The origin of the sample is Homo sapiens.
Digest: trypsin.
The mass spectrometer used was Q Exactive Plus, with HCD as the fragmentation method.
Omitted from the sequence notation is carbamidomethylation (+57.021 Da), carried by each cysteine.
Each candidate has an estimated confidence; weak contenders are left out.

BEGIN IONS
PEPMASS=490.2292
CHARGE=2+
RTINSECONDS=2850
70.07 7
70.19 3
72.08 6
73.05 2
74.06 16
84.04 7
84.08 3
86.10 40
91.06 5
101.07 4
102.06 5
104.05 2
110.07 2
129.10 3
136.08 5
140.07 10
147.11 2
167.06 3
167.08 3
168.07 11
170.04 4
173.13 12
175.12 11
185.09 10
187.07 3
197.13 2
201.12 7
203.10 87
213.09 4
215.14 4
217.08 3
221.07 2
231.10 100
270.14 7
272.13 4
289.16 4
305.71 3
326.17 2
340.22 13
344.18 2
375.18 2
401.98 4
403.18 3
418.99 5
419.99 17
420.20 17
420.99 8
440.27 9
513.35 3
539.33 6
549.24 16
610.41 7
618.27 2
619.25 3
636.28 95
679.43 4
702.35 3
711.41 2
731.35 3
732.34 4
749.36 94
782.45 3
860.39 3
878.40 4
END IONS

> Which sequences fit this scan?
TEISEMNR
Confidence: secure, 99%

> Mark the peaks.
{"74.06": "a1+", "84.04": "Imm-E-H2O", "86.10": "Imm-L/I", "102.06": "Imm-E", "104.05": "Imm-M", "173.13": "internal IS-CO", "175.12": "y1+", "201.12": "internal IS", "203.10": "a2+", "213.09": "b2-H2O+", "217.08": "internal SE", "231.10": "b2+", "272.13": "y2-NH3+", "289.16": "y2+", "326.17": "b3-H2O+", "344.18": "b3+", "375.18": "y6++", "403.18": "y3-NH3+", "420.20": "y3+", "549.24": "y4+", "618.27": "y5-H2O+", "619.25": "y5-NH3+", "636.28": "y5+", "731.35": "y6-H2O+", "749.36": "y6+", "860.39": "y7-H2O+", "878.40": "y7+"}
Probable second peptide in the scan: TPATAPVPAR (2+), giving b3+ 270.14, y5+ 539.33, y7+ 711.41, y8+ 782.45